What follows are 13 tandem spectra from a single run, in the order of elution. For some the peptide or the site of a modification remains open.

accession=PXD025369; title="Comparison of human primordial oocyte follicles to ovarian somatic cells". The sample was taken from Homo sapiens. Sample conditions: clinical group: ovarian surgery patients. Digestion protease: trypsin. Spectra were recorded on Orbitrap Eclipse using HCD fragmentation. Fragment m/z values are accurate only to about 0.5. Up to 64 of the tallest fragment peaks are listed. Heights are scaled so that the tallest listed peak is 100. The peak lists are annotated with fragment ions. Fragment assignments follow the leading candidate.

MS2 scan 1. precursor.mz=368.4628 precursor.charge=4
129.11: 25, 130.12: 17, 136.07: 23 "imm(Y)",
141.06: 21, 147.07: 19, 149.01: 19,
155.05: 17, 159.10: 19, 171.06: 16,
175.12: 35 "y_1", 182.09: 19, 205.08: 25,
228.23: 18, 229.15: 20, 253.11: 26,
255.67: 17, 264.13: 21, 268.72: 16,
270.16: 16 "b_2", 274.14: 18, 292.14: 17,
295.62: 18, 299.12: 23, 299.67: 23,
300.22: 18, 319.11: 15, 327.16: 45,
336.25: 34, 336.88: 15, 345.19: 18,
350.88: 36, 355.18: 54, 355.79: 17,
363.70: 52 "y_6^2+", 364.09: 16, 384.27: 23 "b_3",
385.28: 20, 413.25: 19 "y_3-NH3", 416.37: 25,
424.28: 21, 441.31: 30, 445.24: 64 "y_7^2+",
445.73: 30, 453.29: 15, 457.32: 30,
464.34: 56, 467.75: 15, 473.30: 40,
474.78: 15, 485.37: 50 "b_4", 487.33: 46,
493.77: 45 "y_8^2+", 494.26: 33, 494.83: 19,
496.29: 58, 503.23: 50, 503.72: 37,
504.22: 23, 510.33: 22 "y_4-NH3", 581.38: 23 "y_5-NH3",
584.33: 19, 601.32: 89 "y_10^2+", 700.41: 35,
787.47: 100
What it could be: {"LRNTPYQAPVRR": "confident"}
Mods: none
Calculated mass: 1469.8215 Da
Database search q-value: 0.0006
From protein: Nuclear pore complex protein Nup153 (NUP153, P49790)

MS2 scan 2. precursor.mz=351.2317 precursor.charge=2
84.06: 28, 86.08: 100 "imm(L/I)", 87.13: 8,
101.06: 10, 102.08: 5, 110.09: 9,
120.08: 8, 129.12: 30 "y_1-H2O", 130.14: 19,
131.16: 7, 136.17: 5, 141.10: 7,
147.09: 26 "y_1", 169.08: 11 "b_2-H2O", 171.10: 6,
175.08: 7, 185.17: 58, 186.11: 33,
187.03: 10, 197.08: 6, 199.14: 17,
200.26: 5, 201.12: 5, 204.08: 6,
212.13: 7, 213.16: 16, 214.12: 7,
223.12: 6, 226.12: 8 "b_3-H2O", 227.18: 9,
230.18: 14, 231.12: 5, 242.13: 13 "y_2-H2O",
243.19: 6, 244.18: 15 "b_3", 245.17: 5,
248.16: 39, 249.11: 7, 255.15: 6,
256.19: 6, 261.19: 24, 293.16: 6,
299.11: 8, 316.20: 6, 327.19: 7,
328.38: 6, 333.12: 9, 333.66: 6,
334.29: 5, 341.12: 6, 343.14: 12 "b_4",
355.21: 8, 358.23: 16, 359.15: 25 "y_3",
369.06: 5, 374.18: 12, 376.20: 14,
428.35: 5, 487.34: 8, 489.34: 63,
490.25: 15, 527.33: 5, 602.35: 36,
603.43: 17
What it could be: {"SVGVVLK": "leaning"}

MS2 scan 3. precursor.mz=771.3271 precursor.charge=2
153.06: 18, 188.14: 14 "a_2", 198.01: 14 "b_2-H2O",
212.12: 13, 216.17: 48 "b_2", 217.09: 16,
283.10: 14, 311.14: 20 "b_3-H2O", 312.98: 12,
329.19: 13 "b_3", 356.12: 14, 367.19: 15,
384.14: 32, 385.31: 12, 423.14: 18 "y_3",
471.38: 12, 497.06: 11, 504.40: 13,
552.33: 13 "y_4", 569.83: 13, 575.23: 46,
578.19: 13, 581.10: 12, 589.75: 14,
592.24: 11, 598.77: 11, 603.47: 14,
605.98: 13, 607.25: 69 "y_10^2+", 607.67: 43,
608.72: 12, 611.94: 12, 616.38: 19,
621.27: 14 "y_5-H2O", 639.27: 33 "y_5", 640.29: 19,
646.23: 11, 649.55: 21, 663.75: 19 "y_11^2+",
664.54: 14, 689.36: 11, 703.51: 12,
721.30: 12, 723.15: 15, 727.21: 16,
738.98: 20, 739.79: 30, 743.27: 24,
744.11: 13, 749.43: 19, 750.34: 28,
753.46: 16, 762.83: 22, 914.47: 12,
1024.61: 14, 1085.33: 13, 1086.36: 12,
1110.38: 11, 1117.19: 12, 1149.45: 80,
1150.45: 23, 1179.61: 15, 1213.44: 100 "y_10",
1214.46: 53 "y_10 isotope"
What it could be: {"NTLPDM[Oxidation]NTSEM[Oxidation]EK": "fairly confident"}
Mods: oxidation on M6 and oxidation on M11
Calculated mass: 1540.6385 Da
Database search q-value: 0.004
From protein: TBC1 domain family member 4 (TBC1D4, O60343)

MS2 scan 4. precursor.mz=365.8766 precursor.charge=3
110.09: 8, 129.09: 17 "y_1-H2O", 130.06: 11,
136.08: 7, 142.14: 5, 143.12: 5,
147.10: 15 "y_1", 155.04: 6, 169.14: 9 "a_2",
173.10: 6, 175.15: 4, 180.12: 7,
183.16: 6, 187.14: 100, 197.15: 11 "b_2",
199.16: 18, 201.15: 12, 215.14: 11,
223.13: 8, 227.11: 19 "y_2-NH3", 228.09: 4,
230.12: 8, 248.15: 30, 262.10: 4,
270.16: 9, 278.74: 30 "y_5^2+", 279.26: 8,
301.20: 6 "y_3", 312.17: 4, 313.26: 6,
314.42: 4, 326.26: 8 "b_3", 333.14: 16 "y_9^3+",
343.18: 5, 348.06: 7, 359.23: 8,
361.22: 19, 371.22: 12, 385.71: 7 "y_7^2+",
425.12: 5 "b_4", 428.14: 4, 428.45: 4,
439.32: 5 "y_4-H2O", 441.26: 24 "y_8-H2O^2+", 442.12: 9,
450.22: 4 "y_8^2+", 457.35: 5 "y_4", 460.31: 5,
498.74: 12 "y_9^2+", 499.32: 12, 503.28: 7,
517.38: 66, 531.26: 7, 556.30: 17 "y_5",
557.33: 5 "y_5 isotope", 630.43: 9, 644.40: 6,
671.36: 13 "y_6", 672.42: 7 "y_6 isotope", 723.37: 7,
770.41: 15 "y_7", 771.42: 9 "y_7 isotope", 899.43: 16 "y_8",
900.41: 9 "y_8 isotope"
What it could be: {"VPEVDVRGPK": "confident"}
Mods: none
Calculated mass: 1094.6084 Da
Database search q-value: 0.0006
From protein: Neuroblast differentiation-associated protein AHNAK (AHNAK, Q09666)

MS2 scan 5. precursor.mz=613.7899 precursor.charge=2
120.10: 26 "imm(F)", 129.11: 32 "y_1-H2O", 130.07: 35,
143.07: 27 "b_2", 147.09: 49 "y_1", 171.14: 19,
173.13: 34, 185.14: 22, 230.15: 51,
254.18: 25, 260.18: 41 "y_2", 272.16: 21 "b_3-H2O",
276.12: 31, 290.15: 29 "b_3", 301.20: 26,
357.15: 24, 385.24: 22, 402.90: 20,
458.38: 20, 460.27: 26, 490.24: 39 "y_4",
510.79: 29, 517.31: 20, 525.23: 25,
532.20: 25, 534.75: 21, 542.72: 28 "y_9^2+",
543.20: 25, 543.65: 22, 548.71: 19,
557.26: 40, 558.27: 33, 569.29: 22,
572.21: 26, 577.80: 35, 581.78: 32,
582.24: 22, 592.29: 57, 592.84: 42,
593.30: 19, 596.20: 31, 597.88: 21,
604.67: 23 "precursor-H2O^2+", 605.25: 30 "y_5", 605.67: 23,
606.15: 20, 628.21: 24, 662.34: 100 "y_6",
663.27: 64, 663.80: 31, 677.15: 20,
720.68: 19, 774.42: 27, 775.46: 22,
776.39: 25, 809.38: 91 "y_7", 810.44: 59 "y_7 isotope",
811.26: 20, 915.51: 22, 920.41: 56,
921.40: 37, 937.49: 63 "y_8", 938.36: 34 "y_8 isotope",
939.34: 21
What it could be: {"AAM[Oxidation]QFGDTEIK": "confident"}
Mods: oxidation on M3
Calculated mass: 1225.5649 Da
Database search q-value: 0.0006
From protein: Heat shock 70 kDa protein 12B (HSPA12B, Q96MM6)

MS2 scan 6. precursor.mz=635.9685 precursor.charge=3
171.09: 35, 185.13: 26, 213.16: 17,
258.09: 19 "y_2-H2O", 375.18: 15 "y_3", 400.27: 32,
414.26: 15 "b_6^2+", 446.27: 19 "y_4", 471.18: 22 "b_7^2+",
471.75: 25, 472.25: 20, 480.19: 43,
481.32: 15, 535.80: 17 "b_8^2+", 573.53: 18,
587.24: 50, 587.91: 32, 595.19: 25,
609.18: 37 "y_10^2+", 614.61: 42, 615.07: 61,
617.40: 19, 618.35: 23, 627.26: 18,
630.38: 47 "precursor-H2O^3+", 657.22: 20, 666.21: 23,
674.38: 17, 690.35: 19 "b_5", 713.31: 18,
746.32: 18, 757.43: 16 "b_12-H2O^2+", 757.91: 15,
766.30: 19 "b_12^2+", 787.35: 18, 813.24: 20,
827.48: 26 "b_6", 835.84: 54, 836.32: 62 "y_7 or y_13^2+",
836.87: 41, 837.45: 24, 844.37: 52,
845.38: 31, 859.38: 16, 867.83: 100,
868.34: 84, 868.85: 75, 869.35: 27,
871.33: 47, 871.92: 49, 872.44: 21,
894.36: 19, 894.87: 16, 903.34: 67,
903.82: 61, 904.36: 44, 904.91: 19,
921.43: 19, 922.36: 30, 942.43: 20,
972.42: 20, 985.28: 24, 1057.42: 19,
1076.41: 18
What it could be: {"SFRWLHNEDQM[Oxidation]AVEK": "confident"}
Mods: oxidation on M11
Calculated mass: 1904.8839 Da
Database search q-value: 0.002
From protein: Transaldolase (TALDO1, P37837)

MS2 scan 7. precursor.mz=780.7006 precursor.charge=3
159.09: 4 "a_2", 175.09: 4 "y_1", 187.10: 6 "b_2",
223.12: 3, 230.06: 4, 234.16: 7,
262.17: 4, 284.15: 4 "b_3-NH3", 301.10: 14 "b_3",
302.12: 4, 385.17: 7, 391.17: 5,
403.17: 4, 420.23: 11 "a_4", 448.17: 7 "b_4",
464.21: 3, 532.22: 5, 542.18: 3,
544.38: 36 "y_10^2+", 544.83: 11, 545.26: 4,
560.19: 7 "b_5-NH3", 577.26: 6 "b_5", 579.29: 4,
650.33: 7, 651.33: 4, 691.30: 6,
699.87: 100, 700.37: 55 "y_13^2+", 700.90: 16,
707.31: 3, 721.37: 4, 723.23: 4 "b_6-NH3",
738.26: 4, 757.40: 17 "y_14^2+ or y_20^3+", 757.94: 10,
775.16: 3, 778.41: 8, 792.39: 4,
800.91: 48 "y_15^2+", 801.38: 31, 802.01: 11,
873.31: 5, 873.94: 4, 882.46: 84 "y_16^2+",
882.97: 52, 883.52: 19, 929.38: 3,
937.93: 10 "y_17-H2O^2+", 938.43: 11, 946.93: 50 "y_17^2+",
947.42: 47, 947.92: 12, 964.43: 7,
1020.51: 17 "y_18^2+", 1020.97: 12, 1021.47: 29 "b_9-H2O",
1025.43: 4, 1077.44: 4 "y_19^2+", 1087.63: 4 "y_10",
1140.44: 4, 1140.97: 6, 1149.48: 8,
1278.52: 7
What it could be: {"ADNFEYSDPVDGSISRNQGLR": "confident"}
Mods: none
Calculated mass: 2339.0778 Da
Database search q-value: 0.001
From protein: Phosphoglucomutase-1 (PGM1, P36871)

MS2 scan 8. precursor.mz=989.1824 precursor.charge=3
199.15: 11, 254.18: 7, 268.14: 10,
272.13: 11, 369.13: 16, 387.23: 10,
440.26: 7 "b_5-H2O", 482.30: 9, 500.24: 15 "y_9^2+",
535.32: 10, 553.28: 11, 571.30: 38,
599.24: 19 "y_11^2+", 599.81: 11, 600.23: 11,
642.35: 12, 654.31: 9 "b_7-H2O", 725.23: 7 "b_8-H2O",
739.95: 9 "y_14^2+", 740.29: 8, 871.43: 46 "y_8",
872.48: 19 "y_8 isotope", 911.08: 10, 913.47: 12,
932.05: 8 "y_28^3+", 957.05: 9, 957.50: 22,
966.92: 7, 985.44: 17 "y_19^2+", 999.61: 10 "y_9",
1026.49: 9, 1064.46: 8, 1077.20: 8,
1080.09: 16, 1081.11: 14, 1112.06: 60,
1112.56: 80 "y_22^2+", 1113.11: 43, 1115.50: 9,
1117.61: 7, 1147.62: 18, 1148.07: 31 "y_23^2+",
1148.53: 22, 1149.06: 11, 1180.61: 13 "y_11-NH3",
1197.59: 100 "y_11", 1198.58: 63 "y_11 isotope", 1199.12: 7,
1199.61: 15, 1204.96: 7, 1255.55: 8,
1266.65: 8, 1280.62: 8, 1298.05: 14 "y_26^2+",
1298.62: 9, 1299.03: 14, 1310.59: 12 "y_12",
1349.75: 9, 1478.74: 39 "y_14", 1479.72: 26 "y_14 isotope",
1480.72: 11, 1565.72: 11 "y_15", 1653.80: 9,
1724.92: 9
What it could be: {"TAPTSTIAPGVVM[Oxidation]ASSPALPTQPAEEAARK": "fairly confident"}
Mods: oxidation on M13
Calculated mass: 2964.5226 Da
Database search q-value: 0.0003
From protein: Cyclic AMP-responsive element-binding protein 1 (CREB1, P16220)

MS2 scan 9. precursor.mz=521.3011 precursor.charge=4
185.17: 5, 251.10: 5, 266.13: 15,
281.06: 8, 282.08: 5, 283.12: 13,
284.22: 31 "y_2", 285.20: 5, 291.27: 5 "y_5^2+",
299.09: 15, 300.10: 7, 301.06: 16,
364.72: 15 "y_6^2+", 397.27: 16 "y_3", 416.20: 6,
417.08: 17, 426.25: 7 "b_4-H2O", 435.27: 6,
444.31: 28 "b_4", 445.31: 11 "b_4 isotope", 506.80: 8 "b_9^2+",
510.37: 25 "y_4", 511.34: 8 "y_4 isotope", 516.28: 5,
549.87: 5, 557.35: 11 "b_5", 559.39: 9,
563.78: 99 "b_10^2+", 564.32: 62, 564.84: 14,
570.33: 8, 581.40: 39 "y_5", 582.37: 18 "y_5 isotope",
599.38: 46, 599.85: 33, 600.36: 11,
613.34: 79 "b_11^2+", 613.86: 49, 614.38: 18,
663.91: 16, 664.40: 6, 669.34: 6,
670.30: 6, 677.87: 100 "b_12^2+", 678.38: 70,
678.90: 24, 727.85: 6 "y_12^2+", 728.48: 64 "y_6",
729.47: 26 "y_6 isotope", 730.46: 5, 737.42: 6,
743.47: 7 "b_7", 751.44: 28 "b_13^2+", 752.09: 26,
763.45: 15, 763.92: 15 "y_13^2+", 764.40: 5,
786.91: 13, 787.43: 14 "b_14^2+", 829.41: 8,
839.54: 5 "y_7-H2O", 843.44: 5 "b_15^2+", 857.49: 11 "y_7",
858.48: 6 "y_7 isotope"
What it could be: {"RVTSIADRLNVEFALIHK": "confident"}
Mods: none
Calculated mass: 2081.1746 Da
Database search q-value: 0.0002
From protein: Ribose-phosphate pyrophosphokinase 2 (PRPS2, P11908)

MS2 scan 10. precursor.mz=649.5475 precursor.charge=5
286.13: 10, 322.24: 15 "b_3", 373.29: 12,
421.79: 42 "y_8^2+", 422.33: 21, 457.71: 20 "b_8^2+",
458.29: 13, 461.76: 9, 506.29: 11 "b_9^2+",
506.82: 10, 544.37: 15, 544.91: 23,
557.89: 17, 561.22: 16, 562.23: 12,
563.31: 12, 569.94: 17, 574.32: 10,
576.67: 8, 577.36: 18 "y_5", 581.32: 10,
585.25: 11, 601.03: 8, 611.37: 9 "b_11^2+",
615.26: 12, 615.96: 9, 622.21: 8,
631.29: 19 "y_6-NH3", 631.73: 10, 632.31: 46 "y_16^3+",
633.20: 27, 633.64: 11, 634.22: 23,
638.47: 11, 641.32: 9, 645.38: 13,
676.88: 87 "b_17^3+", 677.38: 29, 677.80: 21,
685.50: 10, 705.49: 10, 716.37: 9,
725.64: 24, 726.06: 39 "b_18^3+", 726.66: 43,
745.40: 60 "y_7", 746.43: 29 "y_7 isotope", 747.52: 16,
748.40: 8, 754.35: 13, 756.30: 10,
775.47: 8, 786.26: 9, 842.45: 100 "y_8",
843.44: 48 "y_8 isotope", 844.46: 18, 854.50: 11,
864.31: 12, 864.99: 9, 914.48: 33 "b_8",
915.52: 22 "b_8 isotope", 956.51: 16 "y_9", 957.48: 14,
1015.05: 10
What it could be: {"ALHPREPLPPIQQHIWNM[Oxidation]LNPPAEVTTK": "fairly confident"}
Mods: oxidation on M18
Calculated mass: 3242.7023 Da
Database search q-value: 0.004
From protein: X-ray repair cross-complementing protein 5 (XRCC5, P13010)

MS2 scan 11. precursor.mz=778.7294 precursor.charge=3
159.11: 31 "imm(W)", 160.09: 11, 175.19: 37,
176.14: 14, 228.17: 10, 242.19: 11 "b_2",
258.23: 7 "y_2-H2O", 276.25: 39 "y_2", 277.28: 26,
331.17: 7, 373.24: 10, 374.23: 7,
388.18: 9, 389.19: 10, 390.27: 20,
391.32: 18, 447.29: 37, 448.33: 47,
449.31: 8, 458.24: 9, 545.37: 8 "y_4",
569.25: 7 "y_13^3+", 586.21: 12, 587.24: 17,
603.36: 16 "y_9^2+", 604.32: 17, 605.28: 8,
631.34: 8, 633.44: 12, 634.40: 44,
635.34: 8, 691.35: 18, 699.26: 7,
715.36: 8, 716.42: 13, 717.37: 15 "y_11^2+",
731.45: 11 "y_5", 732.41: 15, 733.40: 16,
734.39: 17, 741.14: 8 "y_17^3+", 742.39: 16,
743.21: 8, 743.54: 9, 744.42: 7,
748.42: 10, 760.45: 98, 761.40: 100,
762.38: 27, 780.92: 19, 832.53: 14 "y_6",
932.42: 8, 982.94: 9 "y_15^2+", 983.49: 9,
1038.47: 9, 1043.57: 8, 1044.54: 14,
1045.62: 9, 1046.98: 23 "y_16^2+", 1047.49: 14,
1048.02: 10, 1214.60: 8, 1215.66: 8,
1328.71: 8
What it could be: {"LQQLFRDVEDEETWIREK": "fairly confident"}
Mods: none
Calculated mass: 2333.1652 Da
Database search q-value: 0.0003
From protein: Spectrin alpha chain, non-erythrocytic 1 (SPTAN1, Q13813)

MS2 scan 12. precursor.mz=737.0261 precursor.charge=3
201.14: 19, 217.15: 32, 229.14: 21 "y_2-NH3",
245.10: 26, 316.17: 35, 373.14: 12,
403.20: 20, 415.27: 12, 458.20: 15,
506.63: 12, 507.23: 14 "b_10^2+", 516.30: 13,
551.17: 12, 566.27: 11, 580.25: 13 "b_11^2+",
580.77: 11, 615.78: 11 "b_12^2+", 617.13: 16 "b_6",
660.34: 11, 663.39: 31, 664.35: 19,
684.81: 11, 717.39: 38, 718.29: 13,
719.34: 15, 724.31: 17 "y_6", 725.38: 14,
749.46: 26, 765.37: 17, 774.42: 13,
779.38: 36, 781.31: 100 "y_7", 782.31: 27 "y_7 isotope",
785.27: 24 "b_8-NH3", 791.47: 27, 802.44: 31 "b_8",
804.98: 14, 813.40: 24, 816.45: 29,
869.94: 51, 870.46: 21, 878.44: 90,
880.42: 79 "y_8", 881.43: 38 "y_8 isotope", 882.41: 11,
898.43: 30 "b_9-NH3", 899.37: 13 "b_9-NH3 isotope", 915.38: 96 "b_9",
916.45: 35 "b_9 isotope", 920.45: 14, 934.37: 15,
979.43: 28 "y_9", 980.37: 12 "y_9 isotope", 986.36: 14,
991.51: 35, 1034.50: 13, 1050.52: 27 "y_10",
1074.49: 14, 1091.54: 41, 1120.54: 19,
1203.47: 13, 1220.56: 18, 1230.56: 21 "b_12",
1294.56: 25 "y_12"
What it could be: {"VNAAM[Oxidation]NGQLPFAVVGSM[Oxidation]DEVK": "fairly confident"}
Mods: oxidation on M5 and oxidation on M17
Calculated mass: 2208.0555 Da
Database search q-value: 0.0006
From protein: Septin-10 (SEPTIN10, Q9P0V9)

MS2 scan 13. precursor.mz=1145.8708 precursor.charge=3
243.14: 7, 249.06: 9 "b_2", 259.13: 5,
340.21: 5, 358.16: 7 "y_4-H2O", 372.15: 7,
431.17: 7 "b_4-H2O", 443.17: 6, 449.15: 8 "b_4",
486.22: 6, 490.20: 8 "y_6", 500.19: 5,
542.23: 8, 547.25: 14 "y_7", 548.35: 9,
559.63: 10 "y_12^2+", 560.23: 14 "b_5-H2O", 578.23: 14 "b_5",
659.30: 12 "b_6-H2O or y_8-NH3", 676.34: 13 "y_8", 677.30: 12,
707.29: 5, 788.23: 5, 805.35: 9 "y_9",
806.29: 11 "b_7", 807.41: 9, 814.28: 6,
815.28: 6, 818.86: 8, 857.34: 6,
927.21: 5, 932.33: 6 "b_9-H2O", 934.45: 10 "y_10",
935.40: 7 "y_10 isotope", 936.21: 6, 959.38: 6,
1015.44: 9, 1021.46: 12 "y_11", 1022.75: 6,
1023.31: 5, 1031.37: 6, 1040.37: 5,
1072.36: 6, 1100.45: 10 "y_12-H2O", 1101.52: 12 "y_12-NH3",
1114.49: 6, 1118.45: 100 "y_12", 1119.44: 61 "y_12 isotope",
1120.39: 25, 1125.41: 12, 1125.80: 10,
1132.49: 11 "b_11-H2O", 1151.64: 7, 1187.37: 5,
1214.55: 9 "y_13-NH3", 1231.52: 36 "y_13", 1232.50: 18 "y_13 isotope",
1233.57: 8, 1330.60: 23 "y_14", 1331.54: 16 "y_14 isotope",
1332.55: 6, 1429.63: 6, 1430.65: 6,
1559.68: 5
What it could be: {"TM[Oxidation]TVEVEGSTVNDQQLEEVVLPSEEEGGGAGTK": "fairly confident"}
Mods: oxidation on M2
Calculated mass: 3434.5883 Da
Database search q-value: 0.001
From protein: A-kinase anchor protein 12 (AKAP12, Q02952)